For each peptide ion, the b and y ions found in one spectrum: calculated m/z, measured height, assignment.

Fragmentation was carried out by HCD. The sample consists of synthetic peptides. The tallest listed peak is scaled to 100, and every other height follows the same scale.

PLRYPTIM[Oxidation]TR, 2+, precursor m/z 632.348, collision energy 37
	peak 175.12 / 100 = y1
	peak 211.14 / 23 = b2
	peak 276.17 / 24 = y2
	peak 364.71 / 13 = b6(2+)
	peak 367.25 / 60 = b3
	peak 421.25 / 8 = b7(2+)
	peak 530.31 / 24 = b4
	peak 583.82 / 7 = y9(2+)
	peak 728.41 / 24 = b6
	peak 734.39 / 22 = y6
	peak 841.49 / 33 = b7
	peak 897.45 / 15 = y7

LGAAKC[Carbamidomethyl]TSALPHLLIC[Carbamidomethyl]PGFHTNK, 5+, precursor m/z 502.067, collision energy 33
	peak 147.11 / 17 = y1
	peak 171.11 / 31 = b2
	peak 235.12 / 43 = y6(3+)
	peak 242.15 / 7 = b3
	peak 250.13 / 11 = y4(2+)
	peak 261.16 / 12 = y2
	peak 313.19 / 2 = b4
	peak 323.67 / 3 = y5(2+)
	peak 362.20 / 25 = y3
	peak 400.71 / 41 = y7(2+)
	peak 403.21 / 3 = b12(3+)
	peak 430.72 / 4 = b9(2+)
	peak 440.91 / 2 = b13(3+)
	peak 479.59 / 9 = y12(3+)
	peak 480.72 / 20 = y8(2+)
	peak 499.26 / 32 = y4
	peak 511.94 / 22 = y13(3+)
	peak 537.26 / 4 = y9(2+)
	peak 549.63 / 3 = y14(3+)
	peak 573.31 / 3 = y15(3+)
	peak 593.81 / 6 = y10(2+)
	peak 602.32 / 4 = y16(3+)
	peak 604.32 / 51 = b12(2+)
	peak 646.33 / 17 = y5
	peak 650.35 / 9 = y11(2+)
	peak 660.86 / 57 = b13(2+)
	peak 702.36 / 4 = b7
	peak 703.35 / 22 = y6
	peak 717.40 / 39 = b14(2+)
	peak 718.88 / 13 = y12(2+)
	peak 767.40 / 21 = y13(2+)
	peak 798.41 / 5 = y22(3+)
	peak 800.40 / 100 = y7
	peak 860.43 / 25 = b9
	peak 902.98 / 6 = y16(2+)
	peak 953.50 / 3 = y17(2+)
	peak 960.44 / 19 = y8
	peak 973.51 / 4 = b10
	peak 1073.52 / 11 = y9
	peak 1186.60 / 5 = y10
	peak 1299.69 / 6 = y11

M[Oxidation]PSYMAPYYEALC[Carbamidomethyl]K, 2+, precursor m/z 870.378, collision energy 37
	peak 147.11 / 25 = y1
	peak 245.10 / 86 = b2
	peak 307.14 / 100 = y2
	peak 332.13 / 13 = b3
	peak 420.23 / 32 = y3
	peak 491.26 / 54 = y4
	peak 495.19 / 12 = b4
	peak 522.25 / 11 = y8(2+)
	peak 620.31 / 28 = y5
	peak 697.27 / 12 = b6
	peak 783.37 / 35 = y6
	peak 946.43 / 11 = y7
	peak 957.38 / 9 = b8
	peak 1043.49 / 83 = y8
	peak 1114.52 / 29 = y9
	peak 1245.56 / 6 = y10
	peak 1408.63 / 5 = y11

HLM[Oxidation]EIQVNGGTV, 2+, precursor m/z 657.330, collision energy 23
	peak 110.07 / 2 = immonium H
	peak 118.09 / 4 = y1
	peak 219.13 / 39 = y2
	peak 251.15 / 8 = b2
	peak 276.16 / 6 = y3
	peak 333.18 / 5 = y4
	peak 384.69 / 4 = b6(2+)
	peak 398.19 / 3 = b3
	peak 434.22 / 11 = b7(2+)
	peak 447.22 / 27 = y5
	peak 491.24 / 11 = b8(2+)
	peak 519.76 / 36 = b9(2+)
	peak 527.23 / 8 = b4
	peak 546.29 / 13 = y6
	peak 548.27 / 22 = b10(2+)
	peak 598.79 / 46 = b11(2+)
	peak 640.31 / 86 = b5
	peak 674.35 / 15 = y7
	peak 768.37 / 65 = b6
	peak 787.43 / 2 = y8
	peak 867.44 / 100 = b7
	peak 981.48 / 58 = b8
	peak 1038.50 / 22 = b9
	peak 1095.53 / 45 = b10
	peak 1196.57 / 5 = b11

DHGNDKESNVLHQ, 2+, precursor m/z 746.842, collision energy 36
	peak 147.08 / 15 = y1
	peak 253.09 / 100 = b2
	peak 284.14 / 86 = y2
	peak 310.11 / 21 = b3
	peak 397.22 / 11 = y3
	peak 424.16 / 14 = b4
	peak 539.18 / 22 = b5
	peak 667.28 / 7 = b6
	peak 673.81 / 8 = b12(2+)
	peak 697.36 / 7 = y6
	peak 796.32 / 7 = b7
	peak 997.40 / 9 = b9
	peak 1096.47 / 16 = b10
	peak 1209.55 / 19 = b11
	peak 1240.59 / 15 = y11

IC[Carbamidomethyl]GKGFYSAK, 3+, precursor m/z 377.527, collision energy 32
	peak 147.11 / 100 = y1
	peak 218.15 / 57 = y2
	peak 234.63 / 1 = y4(2+)
	peak 274.12 / 8 = b2
	peak 305.18 / 65 = y3
	peak 308.16 / 1 = y5(2+)
	peak 331.14 / 1 = b3
	peak 332.17 / 1 = b6(2+)
	peak 400.72 / 13 = y7(2+)
	peak 413.70 / 2 = b7(2+)
	peak 429.23 / 14 = y8(2+)
	peak 459.24 / 1 = b4
	peak 468.25 / 36 = y4
	peak 509.24 / 54 = y9(2+)
	peak 615.31 / 14 = y5
	peak 663.33 / 1 = b6
	peak 672.34 / 91 = y6
	peak 800.43 / 9 = y7
	peak 857.45 / 13 = y8

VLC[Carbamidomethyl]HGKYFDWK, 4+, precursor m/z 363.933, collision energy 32
	peak 147.11 / 54 = y1
	peak 213.16 / 2 = b2
	peak 333.19 / 100 = y2
	peak 360.85 / 3 = y8(3+)
	peak 373.19 / 5 = b3
	peak 379.68 / 1 = y5(2+)
	peak 414.19 / 3 = y9(3+)
	peak 448.22 / 17 = y3
	peak 451.89 / 2 = y10(3+)
	peak 540.77 / 16 = y8(2+)
	peak 567.27 / 1 = b5
	peak 595.29 / 22 = y4
	peak 620.78 / 9 = y9(2+)
	peak 758.35 / 14 = y5
	peak 886.45 / 2 = y6
	peak 943.47 / 12 = y7

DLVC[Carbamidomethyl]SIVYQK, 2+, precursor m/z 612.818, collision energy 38
	peak 147.11 / 13 = y1
	peak 229.12 / 100 = b2
	peak 275.17 / 19 = y2
	peak 328.19 / 12 = b3
	peak 369.21 / 1 = y6(2+)
	peak 438.23 / 55 = y3
	peak 449.23 / 2 = y7(2+)
	peak 488.22 / 1 = b4
	peak 498.76 / 1 = y8(2+)
	peak 537.30 / 25 = y4
	peak 575.25 / 1 = b5
	peak 650.39 / 7 = y5
	peak 688.33 / 1 = b6
	peak 737.42 / 18 = y6
	peak 897.45 / 20 = y7
	peak 996.52 / 5 = y8

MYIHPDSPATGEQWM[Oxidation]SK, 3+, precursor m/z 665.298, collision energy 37
	peak 147.11 / 35 = y1
	peak 234.14 / 45 = y2
	peak 273.13 / 5 = b4(2+)
	peak 295.11 / 44 = b2
	peak 348.16 / 5 = y5(2+)
	peak 381.18 / 64 = y3
	peak 408.20 / 8 = b3
	peak 422.69 / 12 = b7(2+)
	peak 471.21 / 4 = b8(2+)
	peak 545.25 / 100 = b4
	peak 557.26 / 5 = b10(2+)
	peak 567.26 / 70 = y4
	peak 642.31 / 5 = b5
	peak 695.32 / 37 = y5
	peak 714.32 / 4 = b13(2+)
	peak 757.33 / 18 = b6
	peak 824.36 / 16 = y6
	peak 844.37 / 83 = b7
	peak 881.38 / 42 = y7
	peak 941.42 / 6 = b8
	peak 982.43 / 23 = y8
	peak 1012.46 / 36 = b9
	peak 1053.47 / 8 = y9
	peak 1170.52 / 4 = b11
	peak 1299.57 / 3 = b12

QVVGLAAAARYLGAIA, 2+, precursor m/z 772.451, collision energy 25
	peak 228.13 / 29 = b2
	peak 274.18 / 11 = y3
	peak 327.20 / 14 = b3
	peak 384.22 / 7 = b4
	peak 497.31 / 10 = b5
	peak 550.81 / 5 = b11(2+)
	peak 568.35 / 9 = b6
	peak 635.87 / 100 = b13(2+)
	peak 639.38 / 11 = b7
	peak 658.89 / 4 = y14(2+)
	peak 671.39 / 7 = b14(2+)
	peak 727.93 / 23 = b15(2+)
	peak 763.45 / 64 = y7
	peak 834.48 / 7 = y8
	peak 905.52 / 12 = y9
	peak 976.56 / 18 = y10
	peak 1047.59 / 27 = y11
	peak 1160.68 / 7 = y12
	peak 1217.70 / 21 = y13
	peak 1270.73 / 35 = b13
	peak 1316.77 / 21 = y14